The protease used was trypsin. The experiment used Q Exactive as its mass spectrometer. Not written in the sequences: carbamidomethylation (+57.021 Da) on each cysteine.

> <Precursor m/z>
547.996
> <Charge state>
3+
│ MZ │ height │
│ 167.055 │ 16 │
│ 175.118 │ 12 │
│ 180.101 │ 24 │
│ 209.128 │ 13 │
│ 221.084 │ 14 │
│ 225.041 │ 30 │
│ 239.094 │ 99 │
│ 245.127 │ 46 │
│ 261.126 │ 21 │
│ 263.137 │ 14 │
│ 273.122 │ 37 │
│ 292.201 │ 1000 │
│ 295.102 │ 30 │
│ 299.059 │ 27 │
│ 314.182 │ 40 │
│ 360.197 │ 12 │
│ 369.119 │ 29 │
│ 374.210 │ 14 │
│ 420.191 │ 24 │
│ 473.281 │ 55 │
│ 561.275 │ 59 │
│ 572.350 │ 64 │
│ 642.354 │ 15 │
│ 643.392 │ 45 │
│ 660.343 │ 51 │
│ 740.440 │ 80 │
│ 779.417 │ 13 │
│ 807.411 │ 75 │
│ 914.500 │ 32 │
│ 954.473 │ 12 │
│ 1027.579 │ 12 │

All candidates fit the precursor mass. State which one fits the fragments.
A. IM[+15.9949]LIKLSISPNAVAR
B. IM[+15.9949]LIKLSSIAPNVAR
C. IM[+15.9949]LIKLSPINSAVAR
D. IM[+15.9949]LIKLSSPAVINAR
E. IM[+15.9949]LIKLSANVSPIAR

Option: D; peptide: IM[+15.9949]LIKLSSPAVINAR.

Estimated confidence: 99%
Interpreted peaks: y7 (740.440), y5 (572.350), y4 (473.281), y6 (643.392), y9 (914.500), b2 (261.126), b3 (374.210), y1 (175.118), y3 (360.197), y10 (1027.579)